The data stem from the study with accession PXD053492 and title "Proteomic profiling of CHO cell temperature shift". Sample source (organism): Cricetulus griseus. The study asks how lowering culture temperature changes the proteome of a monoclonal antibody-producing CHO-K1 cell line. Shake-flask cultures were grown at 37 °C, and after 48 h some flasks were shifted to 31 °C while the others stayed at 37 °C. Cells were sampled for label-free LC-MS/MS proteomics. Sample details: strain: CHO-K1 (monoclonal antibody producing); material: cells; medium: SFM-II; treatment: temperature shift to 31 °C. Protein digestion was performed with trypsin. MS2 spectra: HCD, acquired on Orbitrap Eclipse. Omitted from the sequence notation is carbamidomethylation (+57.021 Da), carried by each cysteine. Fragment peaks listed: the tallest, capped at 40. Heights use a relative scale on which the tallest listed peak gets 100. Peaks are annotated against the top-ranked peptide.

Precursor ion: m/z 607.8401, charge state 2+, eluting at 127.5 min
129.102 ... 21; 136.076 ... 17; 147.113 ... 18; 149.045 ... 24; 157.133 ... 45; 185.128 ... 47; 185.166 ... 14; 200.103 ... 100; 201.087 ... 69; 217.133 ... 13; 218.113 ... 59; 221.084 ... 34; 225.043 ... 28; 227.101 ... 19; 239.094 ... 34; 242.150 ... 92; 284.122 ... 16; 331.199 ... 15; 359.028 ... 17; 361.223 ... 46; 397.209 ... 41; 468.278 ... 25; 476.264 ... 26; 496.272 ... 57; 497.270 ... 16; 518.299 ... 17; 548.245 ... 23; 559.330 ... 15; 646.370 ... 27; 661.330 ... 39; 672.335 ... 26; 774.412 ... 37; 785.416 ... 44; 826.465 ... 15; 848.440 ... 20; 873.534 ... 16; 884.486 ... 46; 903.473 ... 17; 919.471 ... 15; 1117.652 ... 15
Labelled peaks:
157.133,a2+
185.128,b2+
200.103,y2-H2O+
201.087,y2-NH3+
218.113,y2+
242.150,b3+
284.122,PEG internal
331.199,y3+
397.209,PEGL internal
496.272,PEGLV internal
672.335,b7+
785.416,b8+
826.465,y8+
884.486,b9+
Top hit: ALGFPEGLVIQA, secure
Calculated monoisotopic mass: 1213.6707 Da | Precursor mass error: -4.1 ppm | From protein: UV excision repair protein RAD23 (Rad23b, A0A8C2LWD6) | Protein's organism: Cricetulus griseus | Neutral mass: 1213.666 Da